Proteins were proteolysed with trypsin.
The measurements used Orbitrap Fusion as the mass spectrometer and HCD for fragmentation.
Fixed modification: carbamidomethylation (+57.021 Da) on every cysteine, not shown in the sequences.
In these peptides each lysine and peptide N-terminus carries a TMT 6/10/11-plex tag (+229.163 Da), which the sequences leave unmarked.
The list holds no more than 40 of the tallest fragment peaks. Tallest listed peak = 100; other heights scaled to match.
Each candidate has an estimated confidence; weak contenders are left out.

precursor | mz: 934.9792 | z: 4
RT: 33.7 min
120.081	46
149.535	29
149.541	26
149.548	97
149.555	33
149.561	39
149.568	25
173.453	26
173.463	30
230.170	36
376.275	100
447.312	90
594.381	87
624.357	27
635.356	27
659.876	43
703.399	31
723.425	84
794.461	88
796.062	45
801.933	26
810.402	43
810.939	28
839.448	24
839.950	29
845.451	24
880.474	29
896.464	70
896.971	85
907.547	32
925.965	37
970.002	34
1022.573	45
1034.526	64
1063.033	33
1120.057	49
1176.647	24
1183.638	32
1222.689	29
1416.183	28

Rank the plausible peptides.
DKLTEMAASSQGNFEGNFESLDLAEFAK, almost certain, 99%

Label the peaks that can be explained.
immonium F: 120.081
intact tag: 230.170
y1: 376.275
y2: 447.312
y3: 594.381
b7^2: 624.357
b8^2: 659.876
y4: 723.425
y5: 794.461
b11-18^2: 801.933
b11^2: 810.939
b12^2: 839.448
b12^2 M+1: 839.950
b13^2: 896.464
b13^2 M+1: 896.971
y6: 907.547
b14^2: 970.002
y7: 1022.573
b15^2: 1034.526
b16^2: 1063.033
b17^2: 1120.057
y9: 1222.689

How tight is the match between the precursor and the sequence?
The theoretical value, m/z 934.9800, yields a relative error of -0.9 ppm.